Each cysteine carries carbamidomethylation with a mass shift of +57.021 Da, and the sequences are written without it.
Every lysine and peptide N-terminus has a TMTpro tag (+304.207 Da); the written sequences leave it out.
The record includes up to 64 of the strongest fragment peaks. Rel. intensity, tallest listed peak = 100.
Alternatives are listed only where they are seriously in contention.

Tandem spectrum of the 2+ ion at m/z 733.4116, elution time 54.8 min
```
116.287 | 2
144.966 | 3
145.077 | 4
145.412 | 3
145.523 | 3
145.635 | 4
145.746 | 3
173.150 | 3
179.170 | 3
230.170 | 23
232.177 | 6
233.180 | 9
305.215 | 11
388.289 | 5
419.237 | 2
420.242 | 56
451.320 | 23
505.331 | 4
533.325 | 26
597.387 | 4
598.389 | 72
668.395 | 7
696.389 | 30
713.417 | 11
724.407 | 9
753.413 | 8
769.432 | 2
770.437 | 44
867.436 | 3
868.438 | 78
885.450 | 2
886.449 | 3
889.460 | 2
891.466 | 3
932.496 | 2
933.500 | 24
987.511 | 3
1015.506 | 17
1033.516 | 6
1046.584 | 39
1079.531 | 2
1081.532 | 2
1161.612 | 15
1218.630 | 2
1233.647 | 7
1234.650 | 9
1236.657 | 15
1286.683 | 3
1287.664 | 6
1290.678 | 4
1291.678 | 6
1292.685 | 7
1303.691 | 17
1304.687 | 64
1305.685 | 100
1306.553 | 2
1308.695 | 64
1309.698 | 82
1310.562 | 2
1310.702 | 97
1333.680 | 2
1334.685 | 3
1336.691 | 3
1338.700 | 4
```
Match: DLYGDFK
Match probability: 99%
Elemental formula: C56[13C]14H106N10[15N]4O19
Explained intensity: 43%
Bonds covered: 6 of 6
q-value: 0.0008
Protein match: Neuronal membrane glycoprotein M6-a (Gpm6a, P35802)
Taxon: Mus musculus
Measured neutral mass: 1464.809 Da
Residues the ladder does not order: none
Fragment ions: 305.215 [intact tag]; 420.242 [b(1)]; 451.320 [y(1)]; 505.331 [a(2)]; 533.325 [b(2)]; 598.389 [y(2)]; 668.395 [a(3)]; 696.389 [b(3)]; 713.417 [y(3)]; 724.407 [precursor-H2O^2]; 753.413 [b(4)]; 770.437 [y(4)]; 868.438 [b(5)]; 933.500 [y(5)]; 987.511 [a(6)]; 1015.506 [b(6)]; 1046.584 [y(6)]

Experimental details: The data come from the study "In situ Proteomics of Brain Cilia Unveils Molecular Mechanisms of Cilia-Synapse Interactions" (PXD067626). Sample organism: Mus musculus. The digesting enzyme was trypsin. The technique used to fragment the peptides was HCD.